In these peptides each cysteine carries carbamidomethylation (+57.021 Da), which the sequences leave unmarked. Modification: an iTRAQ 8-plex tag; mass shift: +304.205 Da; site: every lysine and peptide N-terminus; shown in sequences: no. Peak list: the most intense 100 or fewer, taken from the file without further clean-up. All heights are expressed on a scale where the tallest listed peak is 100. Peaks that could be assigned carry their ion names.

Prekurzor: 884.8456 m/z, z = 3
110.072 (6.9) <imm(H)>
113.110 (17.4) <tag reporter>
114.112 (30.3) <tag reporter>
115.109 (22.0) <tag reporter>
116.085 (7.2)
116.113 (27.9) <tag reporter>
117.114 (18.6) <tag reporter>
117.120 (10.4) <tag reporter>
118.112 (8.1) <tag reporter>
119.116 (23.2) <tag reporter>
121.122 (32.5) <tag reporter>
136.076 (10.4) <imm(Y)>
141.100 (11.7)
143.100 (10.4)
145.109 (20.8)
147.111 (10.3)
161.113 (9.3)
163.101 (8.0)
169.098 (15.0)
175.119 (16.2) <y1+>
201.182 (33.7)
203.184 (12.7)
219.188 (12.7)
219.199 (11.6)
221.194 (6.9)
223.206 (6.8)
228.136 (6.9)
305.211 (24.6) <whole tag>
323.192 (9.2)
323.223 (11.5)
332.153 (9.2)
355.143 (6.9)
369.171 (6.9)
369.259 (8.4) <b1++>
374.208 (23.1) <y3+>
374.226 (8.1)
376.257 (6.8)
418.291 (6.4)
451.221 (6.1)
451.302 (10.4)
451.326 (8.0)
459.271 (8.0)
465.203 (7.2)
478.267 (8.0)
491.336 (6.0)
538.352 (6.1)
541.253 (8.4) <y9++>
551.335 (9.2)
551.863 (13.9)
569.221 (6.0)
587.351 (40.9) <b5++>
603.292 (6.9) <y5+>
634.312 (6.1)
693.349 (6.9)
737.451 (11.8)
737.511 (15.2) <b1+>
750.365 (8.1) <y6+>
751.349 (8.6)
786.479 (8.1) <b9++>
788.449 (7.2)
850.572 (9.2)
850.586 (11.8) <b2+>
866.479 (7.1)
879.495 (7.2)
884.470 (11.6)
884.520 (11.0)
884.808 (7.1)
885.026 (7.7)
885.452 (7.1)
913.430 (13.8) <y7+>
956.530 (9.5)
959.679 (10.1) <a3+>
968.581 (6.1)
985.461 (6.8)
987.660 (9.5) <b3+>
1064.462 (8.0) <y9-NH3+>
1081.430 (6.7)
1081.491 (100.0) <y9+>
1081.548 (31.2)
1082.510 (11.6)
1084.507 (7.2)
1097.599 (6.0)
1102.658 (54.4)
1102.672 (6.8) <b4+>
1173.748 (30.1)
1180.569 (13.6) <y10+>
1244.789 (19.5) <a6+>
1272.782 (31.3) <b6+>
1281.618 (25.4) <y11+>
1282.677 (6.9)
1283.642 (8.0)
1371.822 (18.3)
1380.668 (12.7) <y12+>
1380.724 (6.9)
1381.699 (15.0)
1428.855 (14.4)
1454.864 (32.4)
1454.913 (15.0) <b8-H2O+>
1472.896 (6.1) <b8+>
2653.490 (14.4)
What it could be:
1. KIHDAVVTVPAYFNDAQR [secure, 99%]
Molecular formula: C106[13C]14H190N32[15N]2O33
Calculated monoisotopic mass: 2651.4645 Da
Mass error: +19.0 ppm
Intensity explained: 47%
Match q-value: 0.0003
Measured neutral mass: 2651.515 Da
Order not shown by the fragments: P10-A11, N14-D15, A16-Q17

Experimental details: The sample was prepared from Arachis hypogaea. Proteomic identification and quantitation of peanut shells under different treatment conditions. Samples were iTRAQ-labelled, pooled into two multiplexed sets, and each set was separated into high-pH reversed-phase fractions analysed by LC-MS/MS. Experimental condition: run type: fraction series; material: shell; extract: high-pH reversed-phase peptide fraction; itraq channels: mixed treatment conditions. The digesting enzyme was trypsin. Acquisition was done on TripleTOF 5600.